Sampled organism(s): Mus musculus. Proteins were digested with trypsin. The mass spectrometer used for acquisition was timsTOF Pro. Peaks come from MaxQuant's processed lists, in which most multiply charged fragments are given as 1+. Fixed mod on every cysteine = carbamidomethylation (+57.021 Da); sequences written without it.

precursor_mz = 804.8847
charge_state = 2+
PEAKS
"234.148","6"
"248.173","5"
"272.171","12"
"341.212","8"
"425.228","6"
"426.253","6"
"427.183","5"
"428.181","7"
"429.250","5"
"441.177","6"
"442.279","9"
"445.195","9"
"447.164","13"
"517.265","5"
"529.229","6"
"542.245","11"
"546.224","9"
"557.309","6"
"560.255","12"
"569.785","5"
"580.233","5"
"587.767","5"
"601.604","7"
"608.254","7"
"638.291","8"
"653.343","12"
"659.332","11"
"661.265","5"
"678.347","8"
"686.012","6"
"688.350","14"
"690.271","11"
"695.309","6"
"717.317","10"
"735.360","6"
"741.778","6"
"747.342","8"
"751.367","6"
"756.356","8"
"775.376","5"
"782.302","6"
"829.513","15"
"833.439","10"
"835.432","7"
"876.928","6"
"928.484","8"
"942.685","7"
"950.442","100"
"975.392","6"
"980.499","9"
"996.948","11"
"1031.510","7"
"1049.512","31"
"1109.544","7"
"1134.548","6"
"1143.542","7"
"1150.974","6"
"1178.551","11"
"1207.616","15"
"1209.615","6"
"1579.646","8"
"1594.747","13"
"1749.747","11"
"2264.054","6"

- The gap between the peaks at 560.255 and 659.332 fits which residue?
  A residue mass of 99.068, that of valine (V), matches the observed gap of 99.077.

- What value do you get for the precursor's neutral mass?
  Applying (m/z − 1.00728) × 2 yields 1607.755 Da.

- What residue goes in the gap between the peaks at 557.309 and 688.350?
  The spacing of 131.041 matches methionine (M), whose residue mass is 131.040.

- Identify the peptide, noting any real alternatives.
  LTSEEVFDMDGIPR [0.99]

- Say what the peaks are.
  y8	950.442
y9	1049.512
y6	688.350
b5	560.255
y2	272.171
b6	659.332
y10	1178.551
b5-H2O	542.245
y4	442.279
SEEV internal	445.195
y9-H2O	1031.510
y5	557.309

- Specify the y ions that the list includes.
  y2, y4, y5, y6, y8, y9 and y10.